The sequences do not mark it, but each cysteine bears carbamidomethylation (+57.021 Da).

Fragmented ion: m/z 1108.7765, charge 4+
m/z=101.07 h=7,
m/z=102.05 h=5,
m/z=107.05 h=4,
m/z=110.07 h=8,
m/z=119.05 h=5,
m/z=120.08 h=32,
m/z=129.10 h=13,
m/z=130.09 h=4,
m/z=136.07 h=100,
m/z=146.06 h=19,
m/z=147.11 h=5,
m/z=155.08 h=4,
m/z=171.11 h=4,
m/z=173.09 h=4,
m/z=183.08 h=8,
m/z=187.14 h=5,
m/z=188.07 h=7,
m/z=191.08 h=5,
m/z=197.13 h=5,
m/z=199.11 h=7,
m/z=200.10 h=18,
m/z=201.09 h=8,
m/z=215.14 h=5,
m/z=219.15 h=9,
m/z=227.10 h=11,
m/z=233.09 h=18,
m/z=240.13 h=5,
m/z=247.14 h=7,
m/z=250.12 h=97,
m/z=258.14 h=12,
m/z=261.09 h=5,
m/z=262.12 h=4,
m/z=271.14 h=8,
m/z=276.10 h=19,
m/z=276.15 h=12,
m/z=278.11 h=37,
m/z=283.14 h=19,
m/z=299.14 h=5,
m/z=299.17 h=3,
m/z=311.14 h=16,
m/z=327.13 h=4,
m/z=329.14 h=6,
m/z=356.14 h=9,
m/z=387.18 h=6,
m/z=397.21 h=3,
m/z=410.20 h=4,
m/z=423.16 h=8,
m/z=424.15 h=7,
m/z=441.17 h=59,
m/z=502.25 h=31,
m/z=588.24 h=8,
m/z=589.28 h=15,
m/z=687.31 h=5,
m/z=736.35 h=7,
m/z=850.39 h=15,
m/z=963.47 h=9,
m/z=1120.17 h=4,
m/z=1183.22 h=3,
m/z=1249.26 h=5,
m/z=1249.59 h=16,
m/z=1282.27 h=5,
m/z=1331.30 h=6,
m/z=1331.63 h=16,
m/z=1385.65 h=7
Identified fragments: 147.11 is y1, 276.15 is y2, 502.25 is y4, 589.28 is y5, 736.35 is y6, 850.39 is y7, 963.47 is y8, 1249.26 is y33 3+, 1282.27 is y34 3+, 1331.30 is y35 3+, 1385.65 is y36 3+, 278.11 is b2, 441.17 is b3, 588.24 is b4, 687.31 is b5, 129.10 is y1-H2O, 130.09 is y1-NH3, 258.14 is y2-H2O, 387.18 is y3-H2O, 261.09 is b2-NH3, 423.16 is b3-H2O, 424.15 is b3-NH3, 250.12 is a2, 171.11 is VA internal, 173.09 is AE-CO internal, 183.08 is AE-H2O internal, 187.14 is LT-CO internal, 197.13 is LT-H2O internal, 199.11 is PE-CO internal, 200.10 is AQ internal, 201.09 is AE internal, 215.14 is LT internal, 219.15 is FV-CO internal, 227.10 is PE internal, 247.14 is FV internal, 262.12 is NF internal, 271.14 is AQA internal, 283.14 is YF-CO internal, 299.14 is YY-CO internal, 299.17 is VAQ internal, 311.14 is YF internal, 327.13 is YY internal, 329.14 is QAE internal, 356.14 is PEE internal, 410.20 is YFV internal, 101.07 is immonium Q, 102.05 is immonium E, 110.07 is immonium H, 120.08 is immonium F, 136.07 is immonium Y, 1249.59 is y33 3+ 13C, 1331.63 is y35 3+ 13C
Rank 1: NYYFVAQAELTIDGVNDKEEHQLTDEAFDILNFSPEEK (90%)
Molecular formula: C198H291N47O69
Calculated monoisotopic mass: 4431.0707 Da
Matched intensity: 88%
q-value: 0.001
Residues whose order the peaks leave open: N1-Y2, A6-I30, P35-E36

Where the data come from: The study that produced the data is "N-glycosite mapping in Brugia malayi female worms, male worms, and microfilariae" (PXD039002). The sample analysed here came from Brugia malayi. Experimental condition: material: microfilariae; time: microfilariae; treatment: PNGase F deglycosylation in 18O water; extract: total tryptic peptides (no enrichment). The digest was prepared with trypsin. Acquired on Q Exactive with HCD.